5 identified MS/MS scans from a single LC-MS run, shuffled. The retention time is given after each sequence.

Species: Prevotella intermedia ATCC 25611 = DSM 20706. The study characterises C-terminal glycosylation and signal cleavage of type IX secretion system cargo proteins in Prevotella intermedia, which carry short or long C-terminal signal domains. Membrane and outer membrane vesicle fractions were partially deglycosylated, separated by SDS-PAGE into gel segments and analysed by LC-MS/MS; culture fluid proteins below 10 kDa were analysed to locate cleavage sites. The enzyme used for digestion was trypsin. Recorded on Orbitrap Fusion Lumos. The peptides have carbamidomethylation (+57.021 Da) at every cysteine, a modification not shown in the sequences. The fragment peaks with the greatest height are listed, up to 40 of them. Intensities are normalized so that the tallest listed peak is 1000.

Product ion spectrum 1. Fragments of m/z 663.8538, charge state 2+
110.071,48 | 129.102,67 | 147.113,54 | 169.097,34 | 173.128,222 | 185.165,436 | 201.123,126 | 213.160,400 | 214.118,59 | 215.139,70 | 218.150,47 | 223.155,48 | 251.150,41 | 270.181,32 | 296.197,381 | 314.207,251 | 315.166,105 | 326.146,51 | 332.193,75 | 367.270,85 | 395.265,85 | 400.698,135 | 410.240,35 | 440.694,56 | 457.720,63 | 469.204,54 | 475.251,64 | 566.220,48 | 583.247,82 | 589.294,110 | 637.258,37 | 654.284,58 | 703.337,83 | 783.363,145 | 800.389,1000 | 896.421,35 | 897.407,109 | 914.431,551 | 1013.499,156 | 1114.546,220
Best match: VLTVNPNNE(me)NAK, fairly confident, 90%
What each peak is: 147.113 is y1+; 218.150 is y2+; 332.193 is y3+; 475.251 is y4+; 589.294 is y5+; 703.337 is y6+; 800.389 is y7+; 400.698 is y7++; 914.431 is y8+; 457.720 is y8++; 1013.499 is y9+; 1114.546 is y10+; 213.160 is b2+; 314.207 is b3+; 129.102 is y1-H2O+; 201.123 is y2-NH3+; 315.166 is y3-NH3+; 783.363 is y7-NH3+; 896.421 is y8-H2O+; 897.407 is y8-NH3+; 296.197 is b3-H2O+; 395.265 is b4-H2O+; 185.165 is a2+; 214.118 is int(VN); 215.139 is int(LT); 326.146 is int(NPN); 469.204 is int(PNNE(me)); 583.247 is int(PNNE(me)N); 654.284 is int(PNNE(me)NA)
Retention time: 26.8 min

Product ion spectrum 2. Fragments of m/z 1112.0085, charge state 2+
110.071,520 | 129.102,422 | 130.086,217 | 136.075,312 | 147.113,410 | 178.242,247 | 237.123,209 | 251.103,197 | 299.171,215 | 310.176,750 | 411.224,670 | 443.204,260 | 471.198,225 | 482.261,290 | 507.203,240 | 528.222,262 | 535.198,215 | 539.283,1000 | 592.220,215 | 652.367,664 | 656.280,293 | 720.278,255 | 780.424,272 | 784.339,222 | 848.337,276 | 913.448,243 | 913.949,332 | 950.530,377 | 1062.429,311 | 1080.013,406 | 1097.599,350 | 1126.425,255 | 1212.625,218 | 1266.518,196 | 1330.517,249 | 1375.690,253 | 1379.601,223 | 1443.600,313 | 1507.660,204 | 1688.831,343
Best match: SYM(ox)HGQQYDFGLQLGATYK, confident, 98%
What each peak is: 147.113 is y1+; 310.176 is y2+; 411.224 is y3+; 482.261 is y4+; 539.283 is y5+; 652.367 is y6+; 780.424 is y7+; 950.530 is y9+; 1097.599 is y10+; 1212.625 is y11+; 1375.690 is y12+; 1688.831 is y15+; 913.448 is y16++; 251.103 is b2+; 535.198 is b4+; 592.220 is b5+; 720.278 is b6+; 848.337 is b7+; 1126.425 is b9+; 1330.517 is b11+; 1443.600 is b12+; 129.102 is y1-H2O+; 130.086 is y1-NH3+; 471.198 is b4-CH4SO+; 528.222 is b5-CH4SO+; 656.280 is b6-CH4SO+; 784.339 is b7-CH4SO+; 1062.429 is b9-CH4SO+; 1266.518 is b11-CH4SO+; 1379.601 is b12-CH4SO+; 1507.660 is b13-CH4SO+; 507.203 is a4+; 1080.013 is precursor-CH4SO++; 299.171 is int(GLQ); 110.071 is imm H; 136.075 is imm Y; 913.949 is y16++ M+1
Retention time: 38.4 min

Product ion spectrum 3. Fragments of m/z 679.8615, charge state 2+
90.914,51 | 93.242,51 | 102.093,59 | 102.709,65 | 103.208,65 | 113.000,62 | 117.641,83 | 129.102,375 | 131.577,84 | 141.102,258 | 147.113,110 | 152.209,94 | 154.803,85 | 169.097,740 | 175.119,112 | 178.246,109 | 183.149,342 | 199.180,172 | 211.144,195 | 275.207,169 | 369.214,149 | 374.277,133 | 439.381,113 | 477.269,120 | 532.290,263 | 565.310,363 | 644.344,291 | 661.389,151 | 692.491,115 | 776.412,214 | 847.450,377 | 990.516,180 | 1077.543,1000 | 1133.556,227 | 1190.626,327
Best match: APISE(me)ADATDVKK, fairly confident, 90%
What each peak is: 147.113 is y1+; 275.207 is y2+; 374.277 is y3+; 661.389 is y6+; 776.412 is y7+; 847.450 is y8+; 990.516 is y9+; 1077.543 is y10+; 1190.626 is y11+; 644.344 is y12++; 169.097 is b2+; 369.214 is b4+; 129.102 is y1-H2O+; 141.102 is a2+; 183.149 is int(PI-CO); 211.144 is int(PI)
Retention time: 24.9 min

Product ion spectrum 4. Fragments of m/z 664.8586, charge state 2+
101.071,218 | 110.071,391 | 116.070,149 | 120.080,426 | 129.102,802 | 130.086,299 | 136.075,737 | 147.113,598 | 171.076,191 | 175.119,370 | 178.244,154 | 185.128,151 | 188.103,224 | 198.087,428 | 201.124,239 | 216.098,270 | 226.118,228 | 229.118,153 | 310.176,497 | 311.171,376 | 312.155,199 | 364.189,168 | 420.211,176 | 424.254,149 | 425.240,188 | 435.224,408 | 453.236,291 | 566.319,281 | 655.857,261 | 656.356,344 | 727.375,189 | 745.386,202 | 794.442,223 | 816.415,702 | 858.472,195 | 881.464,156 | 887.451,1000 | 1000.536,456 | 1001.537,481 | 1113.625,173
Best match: QSILASYIE(me)YK, fairly confident, 90%
What each peak is: 147.113 is y1+; 310.176 is y2+; 453.236 is y3+; 566.319 is y4+; 816.415 is y6+; 887.451 is y7+; 1000.536 is y8+; 1113.625 is y9+; 216.098 is b2+; 129.102 is y1-H2O+; 130.086 is y1-NH3+; 435.224 is y3-H2O+; 198.087 is b2-H2O+; 311.171 is b3-H2O+; 312.155 is b3-NH3+; 424.254 is b4-H2O+; 425.240 is b4-NH3+; 745.386 is b7-H2O+; 858.472 is b8-H2O+; 1001.537 is b9-H2O+; 101.071 is a1+; 188.103 is a2+; 655.857 is precursor-H2O++; 185.128 is int(LA); 201.124 is int(SI); 364.189 is int(SYI); 420.211 is int(YIE(me)); 136.075 is imm Y; 656.356 is precursor-H2O++ M+1
Retention time: 43.7 min

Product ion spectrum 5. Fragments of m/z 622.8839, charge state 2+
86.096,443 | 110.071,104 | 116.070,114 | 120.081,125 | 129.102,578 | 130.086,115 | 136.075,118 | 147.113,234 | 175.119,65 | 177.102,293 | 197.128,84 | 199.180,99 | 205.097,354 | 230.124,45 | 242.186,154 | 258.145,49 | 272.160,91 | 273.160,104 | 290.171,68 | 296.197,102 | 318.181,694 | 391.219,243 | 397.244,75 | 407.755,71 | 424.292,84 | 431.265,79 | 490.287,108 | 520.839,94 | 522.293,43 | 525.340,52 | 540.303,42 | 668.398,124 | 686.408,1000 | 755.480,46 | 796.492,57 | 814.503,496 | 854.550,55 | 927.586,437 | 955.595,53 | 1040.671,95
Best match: GFIIKPVVTE(me)K, fairly confident, 90%
What each peak is: 147.113 is y1+; 290.171 is y2+; 391.219 is y3+; 490.287 is y4+; 686.408 is y6+; 814.503 is y7+; 407.755 is y7++; 927.586 is y8+; 1040.671 is y9+; 520.839 is y9++; 205.097 is b2+; 318.181 is b3+; 431.265 is b4+; 755.480 is b7+; 854.550 is b8+; 955.595 is b9+; 129.102 is y1-H2O+; 130.086 is y1-NH3+; 272.160 is y2-H2O+; 668.398 is y6-H2O+; 796.492 is y7-H2O+; 177.102 is a2+; 197.128 is int(PV); 242.186 is int(IK); 296.197 is int(PVV); 397.244 is int(PVVT); 424.292 is int(KPVV); 540.303 is int(PVVTE(me)); 86.096 is imm L/I; 120.081 is imm F
Retention time: 34.8 min